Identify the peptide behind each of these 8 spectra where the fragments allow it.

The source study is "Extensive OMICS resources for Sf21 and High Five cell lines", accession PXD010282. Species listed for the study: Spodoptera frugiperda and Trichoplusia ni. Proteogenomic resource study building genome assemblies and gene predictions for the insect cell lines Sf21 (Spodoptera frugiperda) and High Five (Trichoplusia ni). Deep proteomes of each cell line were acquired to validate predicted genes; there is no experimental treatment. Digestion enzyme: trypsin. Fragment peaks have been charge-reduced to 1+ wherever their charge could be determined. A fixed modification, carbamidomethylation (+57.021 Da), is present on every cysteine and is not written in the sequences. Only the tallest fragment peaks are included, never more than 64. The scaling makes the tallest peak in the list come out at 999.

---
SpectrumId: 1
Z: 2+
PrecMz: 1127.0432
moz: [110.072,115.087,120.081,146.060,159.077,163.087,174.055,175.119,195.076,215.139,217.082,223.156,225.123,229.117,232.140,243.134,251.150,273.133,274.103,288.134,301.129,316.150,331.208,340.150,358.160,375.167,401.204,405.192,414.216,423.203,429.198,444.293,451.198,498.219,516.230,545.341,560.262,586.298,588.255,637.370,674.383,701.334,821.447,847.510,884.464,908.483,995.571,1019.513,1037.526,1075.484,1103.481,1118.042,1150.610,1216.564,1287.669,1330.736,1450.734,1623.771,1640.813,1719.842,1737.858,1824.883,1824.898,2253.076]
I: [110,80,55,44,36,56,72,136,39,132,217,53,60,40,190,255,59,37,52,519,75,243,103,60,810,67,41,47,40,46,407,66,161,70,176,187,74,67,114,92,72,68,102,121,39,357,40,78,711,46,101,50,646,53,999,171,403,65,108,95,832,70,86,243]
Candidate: TIDASPW(diox)YHIESFETLVGR (high)
Precursor mass error: -1.4 ppm; Bonds covered: 14 of 18; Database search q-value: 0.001; Order taken from the database: T1-I2, D3-A4, S5-W7
Annotation:
1287.669 y11
1037.526 y9
1150.610 y10
1450.734 y12
908.483 y8
243.134 internal IE
2253.076 p
217.082 internal ES
232.140 y2
545.341 y5
175.119 y1
215.139 b2
110.072 imm. H
331.208 y3
821.447 y7
1103.481 b9
1019.513 y9-H2O
301.129 internal YH
674.383 y6
444.293 y4
225.123 internal IE-H2O
251.150 internal HI
120.081 imm. F
1216.564 b10
223.156 internal HI-CO
274.103 internal DAS
1118.042 p-H2O 2+
1075.484 a9
401.204 b4
229.117 internal ID
414.216 internal YHI
273.133 internal YH-CO
159.077 internal AS

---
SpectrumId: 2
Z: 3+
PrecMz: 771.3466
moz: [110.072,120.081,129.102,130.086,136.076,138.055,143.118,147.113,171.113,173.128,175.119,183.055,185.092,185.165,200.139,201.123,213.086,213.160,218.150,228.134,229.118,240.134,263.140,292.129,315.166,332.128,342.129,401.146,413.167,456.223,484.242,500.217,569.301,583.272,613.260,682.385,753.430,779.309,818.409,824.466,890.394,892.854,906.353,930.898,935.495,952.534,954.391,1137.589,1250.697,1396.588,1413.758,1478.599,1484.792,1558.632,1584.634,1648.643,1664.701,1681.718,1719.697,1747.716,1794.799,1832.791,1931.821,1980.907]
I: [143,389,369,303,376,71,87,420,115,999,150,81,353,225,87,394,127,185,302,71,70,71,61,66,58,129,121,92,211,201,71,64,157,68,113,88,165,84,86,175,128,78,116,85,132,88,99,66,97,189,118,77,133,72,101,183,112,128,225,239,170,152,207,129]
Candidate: AAM(ox)SVIGIDFGNES(ph)CYIAVAK (very low); else AAM(ox)S(ph)VIGIDFGNESCYIAVAK (very low)
The site of the modification is ambiguous.
Annotation for the leading candidate:
147.113 y1
201.123 y2-NH3
120.081 imm. F
136.076 imm. Y
129.102 y1-H2O
130.086 y1-NH3
218.150 y2
1931.821 b18-CH4SO
1648.643 b15
1584.634 b15-CH4SO
200.139 y2-H2O

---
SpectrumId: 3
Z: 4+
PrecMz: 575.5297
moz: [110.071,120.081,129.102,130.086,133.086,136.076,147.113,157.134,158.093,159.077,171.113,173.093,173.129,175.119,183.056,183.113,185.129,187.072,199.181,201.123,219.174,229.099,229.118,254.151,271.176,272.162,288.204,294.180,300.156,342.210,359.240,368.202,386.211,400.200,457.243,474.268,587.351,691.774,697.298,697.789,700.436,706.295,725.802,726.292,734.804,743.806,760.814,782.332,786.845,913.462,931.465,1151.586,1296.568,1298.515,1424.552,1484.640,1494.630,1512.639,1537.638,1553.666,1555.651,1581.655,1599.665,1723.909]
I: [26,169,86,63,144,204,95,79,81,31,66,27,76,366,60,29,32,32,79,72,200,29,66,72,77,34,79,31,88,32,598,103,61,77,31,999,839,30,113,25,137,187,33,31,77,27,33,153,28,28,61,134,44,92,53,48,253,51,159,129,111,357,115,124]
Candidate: IGTLNDIETATEDTSIIDALR, carrying a calcium ion in place of two protons (+37.947 Da) at an undetermined site (high)
Annotation:
474.268 y4
587.351 y5
359.240 y3
175.119 y1
1581.655 b15-H2O
1494.630 b14-H2O
700.436 y6
1599.665 b15
300.156 internal IDA
158.093 y1-NH3
157.134 internal AL-CO
288.204 y2
271.176 y2-NH3
173.129 internal SI-CO
254.151 b3-H2O
201.123 internal SI
171.113 b2
229.118 internal DI
1512.639 b14
1484.640 a14
1296.568 b12
272.162 b3
187.072 internal DA
342.210 y3-NH3
185.129 internal AL
159.077 internal GT
294.180 y5 2+
457.243 y4-NH3
183.113 internal SI-H2O
173.093 internal TA

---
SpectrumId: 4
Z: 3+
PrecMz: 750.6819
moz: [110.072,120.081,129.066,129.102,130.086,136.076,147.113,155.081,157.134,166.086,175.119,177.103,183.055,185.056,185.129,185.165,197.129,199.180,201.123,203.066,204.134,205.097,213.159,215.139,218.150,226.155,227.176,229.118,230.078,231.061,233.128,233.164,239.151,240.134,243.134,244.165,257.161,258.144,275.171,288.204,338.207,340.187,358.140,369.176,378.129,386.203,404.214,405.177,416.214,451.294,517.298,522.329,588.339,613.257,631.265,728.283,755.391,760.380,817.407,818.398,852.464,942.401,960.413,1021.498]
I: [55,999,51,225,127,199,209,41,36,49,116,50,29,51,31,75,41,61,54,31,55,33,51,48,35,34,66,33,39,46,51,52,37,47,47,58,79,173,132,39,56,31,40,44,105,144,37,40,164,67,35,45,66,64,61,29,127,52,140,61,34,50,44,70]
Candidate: no peptide assigned

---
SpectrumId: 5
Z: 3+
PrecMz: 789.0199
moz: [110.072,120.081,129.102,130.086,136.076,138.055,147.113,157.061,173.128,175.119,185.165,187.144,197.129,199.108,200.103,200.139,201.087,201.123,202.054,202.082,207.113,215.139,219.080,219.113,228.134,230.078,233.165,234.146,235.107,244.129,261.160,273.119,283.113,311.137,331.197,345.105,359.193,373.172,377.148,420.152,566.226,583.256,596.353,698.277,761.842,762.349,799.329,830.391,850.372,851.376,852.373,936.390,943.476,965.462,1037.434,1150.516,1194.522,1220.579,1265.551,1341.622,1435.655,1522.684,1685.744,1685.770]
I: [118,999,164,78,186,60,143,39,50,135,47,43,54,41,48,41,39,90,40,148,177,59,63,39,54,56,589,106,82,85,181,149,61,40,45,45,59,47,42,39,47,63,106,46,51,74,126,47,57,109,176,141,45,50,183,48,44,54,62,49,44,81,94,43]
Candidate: FLSNAM(ox)YSGLDITHTDW(diox)MSK (high); else FLSNAM(ox)YSGLDITHTDWM(diox)SK (very low)
The site of the modification is ambiguous.
Precursor mass error: -1.0 ppm; Bonds covered: 13 of 19; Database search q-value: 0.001; Order taken from the database: F1-L2, S3-M6, G9-L10, W17-M18
Annotation for the leading candidate:
120.081 imm. F
233.165 a2
136.076 imm. Y
1037.434 y8
261.160 b2
129.102 y1-H2O
273.119 internal SNA
202.082 internal SN
147.113 y1
936.390 y7
799.329 y6
110.072 imm. H
234.146 y2
1685.744 y14
201.123 internal LS
1522.684 y13
130.086 y1-NH3
762.349 y13 2+ isotope
583.256 y4
219.080 internal AM(ox)
1265.551 y10
215.139 internal IT
197.129 internal IT-H2O
761.842 y13 2+
173.128 internal LS-CO
1150.516 y9
373.172 internal SGLD
566.226 y4-NH3
698.277 y5
1435.655 y12
187.144 internal IT-CO
420.152 internal SNAM(ox)

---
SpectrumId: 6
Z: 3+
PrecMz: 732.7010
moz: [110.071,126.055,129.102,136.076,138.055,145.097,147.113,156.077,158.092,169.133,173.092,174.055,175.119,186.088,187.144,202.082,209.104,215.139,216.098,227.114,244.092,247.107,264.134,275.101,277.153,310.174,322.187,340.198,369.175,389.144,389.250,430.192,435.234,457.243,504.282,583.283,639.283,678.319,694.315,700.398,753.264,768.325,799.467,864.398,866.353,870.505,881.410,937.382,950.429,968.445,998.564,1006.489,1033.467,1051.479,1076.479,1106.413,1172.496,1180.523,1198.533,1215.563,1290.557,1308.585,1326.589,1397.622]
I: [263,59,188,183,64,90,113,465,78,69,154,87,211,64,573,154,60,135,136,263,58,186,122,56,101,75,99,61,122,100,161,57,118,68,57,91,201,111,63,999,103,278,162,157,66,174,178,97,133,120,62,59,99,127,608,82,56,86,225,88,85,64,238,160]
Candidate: HRTEN(deam)EISTEQAVPVDTLR (high)
Precursor mass error: -0.3 ppm; Bonds covered: 11 of 18; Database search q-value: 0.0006; Order taken from the database: H1-N5, T9-E10, P14-V15, T17-L18
Annotation:
700.398 y6
187.144 internal TL-CO
768.325 b6
110.071 imm. H
1326.589 b11
1198.533 b10
175.119 y1
639.283 b5
881.410 b7
870.505 y8
799.467 y7
389.250 y3
1397.622 b12
215.139 internal TL
950.429 b8-H2O
1051.479 b9-H2O
968.445 b8
1180.523 b10-H2O
158.092 y1-NH3
1308.585 b11-H2O
998.564 y9
504.282 y4
430.192 internal TEQA

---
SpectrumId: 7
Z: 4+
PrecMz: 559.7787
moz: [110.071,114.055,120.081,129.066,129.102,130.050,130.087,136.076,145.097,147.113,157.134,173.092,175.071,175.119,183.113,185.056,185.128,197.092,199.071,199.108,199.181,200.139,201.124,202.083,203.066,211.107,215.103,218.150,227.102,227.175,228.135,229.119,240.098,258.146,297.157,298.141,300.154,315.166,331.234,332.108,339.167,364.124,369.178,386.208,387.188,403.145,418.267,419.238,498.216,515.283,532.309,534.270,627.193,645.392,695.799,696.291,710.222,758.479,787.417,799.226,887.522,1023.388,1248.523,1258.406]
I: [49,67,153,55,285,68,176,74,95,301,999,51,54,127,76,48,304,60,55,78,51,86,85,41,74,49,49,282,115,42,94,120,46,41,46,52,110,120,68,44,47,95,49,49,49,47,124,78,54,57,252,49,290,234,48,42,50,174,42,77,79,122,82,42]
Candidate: AIDSEPEQEVQVELLNSLAK plus an aluminium ion in place of three protons (+23.958 Da), site not determined (high)
Annotation:
157.134 a2
185.128 b2
147.113 y1
129.102 y1-H2O
218.150 y2
532.309 y5
645.392 y6
130.087 y1-NH3
758.479 y7
418.267 y4
1023.388 b9
229.119 internal ID
315.166 internal LNS
227.102 internal PE
300.154 b3
228.135 internal VQ
200.139 y2-H2O
201.124 y2-NH3
887.522 y8
199.108 internal PE-CO
203.066 internal DS
331.234 y3
515.283 y5-NH3
175.071 internal DS-CO
199.181 internal LL-CO
369.178 b4-H2O
387.188 b4
185.056 internal DS-H2O
297.157 internal LNS-H2O
227.175 internal LL
258.146 y5-NH3 2+
202.083 internal NS

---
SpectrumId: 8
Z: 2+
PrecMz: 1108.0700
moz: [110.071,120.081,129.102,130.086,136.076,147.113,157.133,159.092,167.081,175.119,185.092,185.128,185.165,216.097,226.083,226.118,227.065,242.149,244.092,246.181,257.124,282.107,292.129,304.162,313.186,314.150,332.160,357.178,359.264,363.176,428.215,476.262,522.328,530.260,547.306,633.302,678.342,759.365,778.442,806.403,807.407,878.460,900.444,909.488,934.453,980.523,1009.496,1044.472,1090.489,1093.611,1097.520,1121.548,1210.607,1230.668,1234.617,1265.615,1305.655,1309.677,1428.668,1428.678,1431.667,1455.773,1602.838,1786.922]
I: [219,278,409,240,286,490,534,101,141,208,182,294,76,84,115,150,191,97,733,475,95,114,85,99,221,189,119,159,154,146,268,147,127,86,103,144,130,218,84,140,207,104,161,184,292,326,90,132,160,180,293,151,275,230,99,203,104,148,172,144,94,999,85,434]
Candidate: ALQDPSFPQHLAMQQYIVK isolated at M+1 (very high)
Bonds covered: 14 of 18; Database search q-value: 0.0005; Order taken from the database: A1-L2, P5-S6, P8-Q9
Annotation:
1455.773 y12
244.092 internal QD
157.133 a2
147.113 y1
246.181 y2
1786.922 y15
129.102 y1-H2O
980.523 y8
185.128 b2
136.076 imm. Y
120.081 imm. F
428.215 b4
130.086 y1-NH3
1230.668 y10
313.186 b3
110.071 imm. H
759.365 b7
314.150 internal PSF-H2O
909.488 y7
185.092 internal PS
1093.611 y9
357.178 internal LQD
359.264 y3
1121.548 b10
226.118 internal PQ
476.262 internal PQHL
363.176 internal PQH
167.081 internal PS-H2O
678.342 internal PQHLAM
522.328 y4
332.160 internal PSF
1305.655 b12
547.306 y9 2+
1234.617 b11
242.149 internal LQ
257.124 internal QQ
1602.838 y13
292.129 internal QY
216.097 internal QD-CO
778.442 y6